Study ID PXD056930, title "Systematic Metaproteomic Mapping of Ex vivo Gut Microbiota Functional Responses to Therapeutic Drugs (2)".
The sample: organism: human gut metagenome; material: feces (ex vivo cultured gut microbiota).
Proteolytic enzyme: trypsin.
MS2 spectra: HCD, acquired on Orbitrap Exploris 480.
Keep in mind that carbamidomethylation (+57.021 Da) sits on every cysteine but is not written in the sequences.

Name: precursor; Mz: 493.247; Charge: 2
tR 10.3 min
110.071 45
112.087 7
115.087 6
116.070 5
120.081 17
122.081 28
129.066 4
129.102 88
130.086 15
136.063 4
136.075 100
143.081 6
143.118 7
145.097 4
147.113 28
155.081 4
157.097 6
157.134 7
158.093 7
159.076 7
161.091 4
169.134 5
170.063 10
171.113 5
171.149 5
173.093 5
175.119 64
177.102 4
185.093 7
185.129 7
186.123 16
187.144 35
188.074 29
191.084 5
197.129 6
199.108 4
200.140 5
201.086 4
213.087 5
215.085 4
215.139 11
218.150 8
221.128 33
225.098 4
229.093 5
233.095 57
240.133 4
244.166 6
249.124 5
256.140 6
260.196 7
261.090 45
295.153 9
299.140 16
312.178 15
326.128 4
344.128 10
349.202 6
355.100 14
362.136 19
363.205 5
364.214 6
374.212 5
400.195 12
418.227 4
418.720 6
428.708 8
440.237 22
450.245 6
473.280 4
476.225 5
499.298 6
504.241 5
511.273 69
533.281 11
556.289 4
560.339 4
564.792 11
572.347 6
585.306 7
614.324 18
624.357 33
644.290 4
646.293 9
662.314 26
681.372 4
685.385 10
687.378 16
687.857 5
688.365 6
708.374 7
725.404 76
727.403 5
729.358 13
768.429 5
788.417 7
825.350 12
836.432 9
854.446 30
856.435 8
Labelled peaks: 175.119 (y1), 312.178 (y2), 440.237 (y3), 511.273 (y4), 256.140 (y4++), 624.357 (y5), 725.404 (y6), 363.205 (y6++), 854.446 (y7), 261.090 (b2), 362.136 (b3), 158.093 (y1-NH3), 295.153 (y2-NH3), 708.374 (y6-NH3), 836.432 (y7-H2O), 418.720 (y7-H2O++), 344.128 (b3-H2O), 233.095 (a2), 450.245 (internal LAQH), 110.071 (Imm-H), 112.087 (Imm-R-NH3)
Leading candidate: METLAQHR
Assignment confidence: 99%
Molecular formula: C40H68N14O13S | Matched intensity: 39% | Backbone bonds with an ion: 7 of 7 | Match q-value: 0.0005 | Stretches of unproven order: none